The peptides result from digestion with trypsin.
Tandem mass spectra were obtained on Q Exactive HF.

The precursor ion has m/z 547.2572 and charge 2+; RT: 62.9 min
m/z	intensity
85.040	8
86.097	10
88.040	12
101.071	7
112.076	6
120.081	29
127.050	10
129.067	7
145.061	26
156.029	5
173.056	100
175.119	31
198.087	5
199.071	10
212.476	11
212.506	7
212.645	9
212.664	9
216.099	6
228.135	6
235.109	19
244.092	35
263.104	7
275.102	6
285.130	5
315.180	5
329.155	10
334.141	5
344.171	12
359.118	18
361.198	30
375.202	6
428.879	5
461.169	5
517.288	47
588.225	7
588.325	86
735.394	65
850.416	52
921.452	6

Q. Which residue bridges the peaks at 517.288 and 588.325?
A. That is a gap of 71.037, so it matches alanine (A) (residue mass 71.037).

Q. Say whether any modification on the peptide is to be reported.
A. Yes, the peptide has formylation on K7.

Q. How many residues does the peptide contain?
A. Residues: 9.

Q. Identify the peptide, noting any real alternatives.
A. DGADFAK(fo)WR (90%)

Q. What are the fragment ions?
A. 88.040 is a1, 101.071 is internal-GA-28, 120.081 is immonium F, 129.067 is internal-GA, 145.061 is a2, 173.056 is b2, 175.119 is y1, 216.099 is a3, 228.135 is internal-AK(fo), 235.109 is internal-DF-28, 244.092 is b3, 263.104 is internal-DF, 334.141 is internal-ADF, 344.171 is y2-17, 359.118 is b4, 361.198 is y2, 375.202 is internal-FAK(fo), 517.288 is y3, 588.325 is y4, 735.394 is y5, 850.416 is y6, 921.452 is y7

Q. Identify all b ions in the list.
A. b2, b3 and b4.

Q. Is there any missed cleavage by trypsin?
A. None were missed.

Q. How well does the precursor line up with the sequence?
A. Error +0.9 ppm vs. calculated m/z 547.2567.

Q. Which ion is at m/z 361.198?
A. Peak at m/z 361.198, assigned y2: the last 2 residues (WR), charge 1+.